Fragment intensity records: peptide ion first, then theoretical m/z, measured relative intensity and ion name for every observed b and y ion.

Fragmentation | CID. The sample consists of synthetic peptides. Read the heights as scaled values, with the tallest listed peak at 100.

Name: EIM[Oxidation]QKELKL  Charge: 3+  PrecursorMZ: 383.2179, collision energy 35
[
518.2279 100 "b4";
453.2599 48 "y7++";
373.2809 27 "y3";
315.7129 21 "y5++";
508.7759 16 "b8++";
502.3235 15 "y4";
444.7284 6 "b7++";
509.8019 4 "y8++";
132.1019 4 "y1";
260.1969 3 "y2";
390.1693 1 "b3";
251.6654 1 "y4++";
243.1339 1 "b2";
323.6651 1 "b5++";
388.1864 1 "b6++";
646.3229 1 "b5";
758.4771 1 "y6";
379.7422 1 "y6++";
775.3655 1 "b6";
630.4185 1 "y5";
187.1441 1 "y3++";
888.4495 1 "b7";
905.5125 1 "y7"
]

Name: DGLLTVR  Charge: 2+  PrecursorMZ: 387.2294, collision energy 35
[
488.3191 100 "y4";
286.1397 61 "b3";
375.2350 58 "y3";
399.2238 23 "b4";
274.1874 7 "y2";
301.2052 7 "y5++";
601.4032 5 "y5";
500.2715 4 "b5";
175.1190 4 "y1";
173.0557 3 "b2";
244.6632 2 "y4++";
329.7159 1 "y6++";
599.3399 1 "b6";
658.4246 1 "y6"
]

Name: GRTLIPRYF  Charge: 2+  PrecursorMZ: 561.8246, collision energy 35
[
397.7534 100 "b7++";
541.3456 90 "b5";
582.3035 84 "y4";
909.5193 57 "y7";
479.2851 40 "b8++";
533.3138 27 "y8++";
695.3875 26 "y5";
808.4716 25 "y6";
214.1299 14 "b2";
428.2616 9 "b4";
329.1496 9 "y2";
485.2507 4 "y3";
315.1775 4 "b3";
166.0863 3 "y1";
957.5629 3 "b8";
638.3984 2 "b6";
271.1765 2 "b5++";
348.1974 1 "y5++";
794.4995 1 "b7";
455.2633 1 "y7++";
291.6554 1 "y4++"
]

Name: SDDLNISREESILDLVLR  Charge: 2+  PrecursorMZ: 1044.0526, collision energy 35
[
943.0231 100 "y16++";
885.5096 98 "y15++";
500.3555 39 "y4";
1587.7496 36 "b14";
928.5826 16 "y8";
1159.5226 11 "b10";
1186.6677 9 "y10";
841.5505 7 "y7";
728.4665 6 "y6";
1057.6252 6 "y9";
828.9676 5 "y14++";
1000.5366 5 "y17++";
615.3824 5 "y5";
1359.6387 4 "b12";
1030.4800 4 "b9";
1912.9862 3 "b17";
1246.5546 3 "b11";
901.4374 3 "b8";
1472.7228 3 "b13";
900.4547 2 "b16++";
545.2202 2 "b5";
1799.9021 2 "b16";
715.4041 2 "y12++";
387.2714 2 "y3";
658.3043 2 "b6";
623.7809 2 "b11++";
431.1772 1 "b4";
1700.8337 1 "b15";
794.3785 1 "b14++";
1885.0389 1 "y16";
680.3230 1 "b12++";
745.3363 1 "b7";
318.0932 1 "b3";
1342.7689 1 "y11";
1429.8009 1 "y12";
1656.9279 1 "y14";
580.2650 1 "b10++";
529.3162 1 "y9++"
]

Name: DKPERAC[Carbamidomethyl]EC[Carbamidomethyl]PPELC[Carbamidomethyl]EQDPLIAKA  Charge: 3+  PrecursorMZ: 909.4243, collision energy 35
[
1057.9325 100 "b17++";
1242.0718 60 "y21++";
1219.5428 56 "b20++";
790.9031 55 "y14++";
612.4079 43 "y6";
871.8684 40 "b14++";
1255.0614 36 "b21++";
855.4935 27 "y8";
1163.0009 19 "b19++";
1000.4189 19 "b16++";
1243.5194 16 "b10";
870.9184 16 "y15++";
1144.5667 15 "y10";
735.3110 15 "b12++";
1146.4667 14 "b9";
986.4360 13 "b8";
936.3897 12 "b15++";
984.5360 11 "y9";
1257.6508 10 "y11";
727.4349 10 "y7";
622.2634 7 "b10++";
670.7897 7 "b11++";
857.3934 7 "b7";
1483.7461 6 "y13";
289.1870 6 "y3";
693.8503 4 "y12++";
573.7369 4 "b9++";
742.3767 4 "y13++";
1050.9736 4 "y18++";
697.3628 4 "b6";
1193.5454 4 "y20++";
572.7870 3 "y10++";
1582.6989 3 "b13";
629.3290 3 "y11++";
1386.6934 3 "y12";
1469.6147 3 "b12";
402.2711 3 "y4";
935.4397 2 "y16++";
1015.4550 2 "y17++";
470.2245 2 "b4";
1580.7988 2 "y14";
515.3552 2 "y5";
1871.7721 2 "b15";
626.3256 2 "b5";
429.2003 2 "b7++";
341.1819 2 "b3";
1106.4589 2 "b18++";
1340.5721 2 "b11";
313.6665 1 "b5++";
428.2504 1 "y8++";
1740.8295 1 "y15";
258.1812 1 "y5++";
1742.7295 1 "b14";
364.2211 1 "y7++";
349.1850 1 "b6++"
]

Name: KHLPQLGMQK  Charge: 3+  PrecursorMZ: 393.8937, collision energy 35
[
463.2333 100 "y4";
576.3174 55 "y5";
379.2452 44 "b3";
401.2180 41 "y7++";
359.2239 27 "b6++";
526.2895 25 "y9++";
517.2842 24 "b9++";
387.7347 18 "b7++";
453.2549 13 "b8++";
457.7600 12 "y8++";
406.2119 9 "y3";
604.3566 9 "b5";
288.6623 8 "y5++";
238.6526 8 "b4++";
147.1128 8 "y1";
302.6819 8 "b5++";
476.2980 7 "b4";
266.1612 6 "b2";
232.1203 4 "y4++";
704.3760 4 "y6";
352.6916 3 "y6++";
275.1714 3 "y2";
717.4406 2 "b6";
801.4287 1 "y7";
774.4621 1 "b7";
905.5026 1 "b8";
203.6096 1 "y3++";
190.1263 1 "b3++";
138.0893 1 "y2++";
133.5842 1 "b2++";
914.5128 1 "y8"
]

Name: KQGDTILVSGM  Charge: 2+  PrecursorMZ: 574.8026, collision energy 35
[
855.4935 100 "b8";
294.1118 37 "y3";
756.4250 31 "b7";
942.5255 23 "b9";
643.3409 21 "b6";
506.2643 18 "y5";
393.1802 16 "y4";
999.5469 12 "b10";
207.0798 9 "y2";
500.2771 9 "b10++";
471.7664 6 "b9++";
428.2504 5 "b8++";
429.2092 3 "b4";
530.2569 3 "b5";
720.3961 2 "y7";
892.4445 2 "y9";
619.3484 2 "y6";
378.7162 1 "b7++";
1020.5031 1 "y10";
257.1608 1 "b2";
835.4230 1 "y8";
314.1823 1 "b3";
322.1741 1 "b6++"
]

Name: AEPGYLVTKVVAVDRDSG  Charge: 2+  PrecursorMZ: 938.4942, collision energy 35
[
838.4543 100 "y16++";
917.4687 21 "y9";
1146.6113 17 "y11";
900.9781 14 "b17++";
818.4003 14 "y8";
719.3318 12 "y7";
857.4622 12 "b16++";
1245.6797 12 "y12";
1358.7638 8 "y13";
1045.5636 6 "y10";
434.1994 6 "y4";
648.2947 5 "y6";
631.3086 4 "b6";
1157.6565 4 "b11";
1058.5880 4 "b10";
549.2263 4 "y5";
579.3319 4 "b11++";
730.3770 4 "b7";
831.4247 3 "b8";
1442.7889 3 "b14";
1228.6936 3 "b12";
1327.7620 2 "b13";
1675.9014 2 "y16";
679.8856 2 "y13++";
518.2245 2 "b5";
761.4172 1 "y14++";
789.9279 1 "y15++";
523.2855 1 "y10++";
623.3435 1 "y12++";
959.5197 1 "b9";
1578.8486 1 "y15";
664.3846 1 "b13++";
1521.8271 1 "y14";
573.8093 1 "y11++";
459.2380 1 "y9++";
355.1612 1 "b4";
480.2635 1 "b9++";
298.1397 1 "b3"
]

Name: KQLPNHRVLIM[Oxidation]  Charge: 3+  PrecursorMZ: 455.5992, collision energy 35
[
600.3722 100 "b10++";
543.8302 41 "b9++";
166.0532 34 "y1";
279.1373 22 "y2";
618.8477 21 "y10++";
554.8184 11 "y9++";
498.2764 10 "y8++";
487.2881 9 "b8++";
647.3909 9 "y5";
437.7539 7 "b7++";
392.7285 7 "y6++";
392.2214 5 "y3";
491.2898 4 "y4";
581.3406 3 "b5";
359.7034 3 "b6++";
370.2449 2 "b3";
784.4498 2 "y6";
995.5455 2 "y8";
129.0840 1 "b2++";
257.1608 1 "b2";
467.2976 1 "b4";
718.3995 1 "b6";
449.7500 1 "y7++";
898.4927 1 "y7";
291.1739 1 "b5++";
1086.6531 1 "b9";
324.1991 1 "y5++";
973.5690 1 "b8";
874.5006 1 "b7";
234.1525 1 "b4++"
]

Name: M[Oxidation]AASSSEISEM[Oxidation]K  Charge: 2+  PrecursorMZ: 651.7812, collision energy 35
[
1013.4456 100 "y9";
510.2228 73 "y4";
1084.4827 48 "y10";
926.4135 44 "y8";
219.0798 34 "b2";
839.3815 33 "y7";
290.1169 25 "b3";
793.3397 22 "b8";
623.3069 22 "y5";
752.3495 15 "y6";
294.1482 12 "y2";
377.1489 11 "b4";
423.1908 9 "y3";
680.2556 7 "b7";
1156.4497 7 "b11";
880.3717 5 "b9";
1009.4142 5 "b10";
464.1810 4 "b5";
1155.5198 4 "y11";
551.2130 2 "b6";
542.7450 2 "y10++";
507.2264 1 "y9++";
376.6784 1 "y6++";
420.1944 1 "y7++"
]